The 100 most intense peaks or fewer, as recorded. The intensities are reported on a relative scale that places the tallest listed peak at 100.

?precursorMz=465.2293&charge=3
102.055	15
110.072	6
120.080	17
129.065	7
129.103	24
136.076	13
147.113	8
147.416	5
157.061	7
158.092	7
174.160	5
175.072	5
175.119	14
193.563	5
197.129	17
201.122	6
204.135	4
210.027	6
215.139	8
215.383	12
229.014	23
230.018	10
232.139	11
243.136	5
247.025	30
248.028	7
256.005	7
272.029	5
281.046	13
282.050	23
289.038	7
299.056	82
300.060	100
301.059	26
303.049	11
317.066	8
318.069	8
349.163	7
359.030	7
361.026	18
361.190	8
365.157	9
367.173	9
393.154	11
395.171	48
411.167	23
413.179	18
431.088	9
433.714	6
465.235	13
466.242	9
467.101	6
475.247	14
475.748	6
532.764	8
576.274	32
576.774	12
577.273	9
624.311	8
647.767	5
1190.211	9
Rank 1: KNIEEKSGM(ox)EGR
Match probability: 90%
Lower-ranked matches: none found
Modified residues: oxidation on M9 | Monoisotopic mass: 1392.6667 Da | Mass error: -0.5 ppm | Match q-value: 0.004 | Protein: Troponin I, fast skeletal muscle (TNNI2, P48788) | Protein positions: 163-174 | Taxon: Homo sapiens | Measured neutral mass: 1392.666 Da | Stretches of unproven order: K1-N2, I3-E4, E5-M9
Explained peaks:
ion	m/z
immonium E	102.055
y(1)-NH3	158.092
y(1)	175.119
y(2)	232.139
b(4)++	243.136
y(3)	361.190
y(10)++	576.274
y(10)++ isotope	576.774
y(10)++ 2nd isotope	577.273

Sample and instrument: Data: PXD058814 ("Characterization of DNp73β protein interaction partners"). Origin (species): Homo sapiens. The sample: strain: Saos-2; material: cells; genotype: adenoviral overexpression of DNp73beta; extract: co-immunoprecipitate. Proteolysis was carried out with trypsin. Precursors were fragmented using HCD; instrument: Q Exactive HF.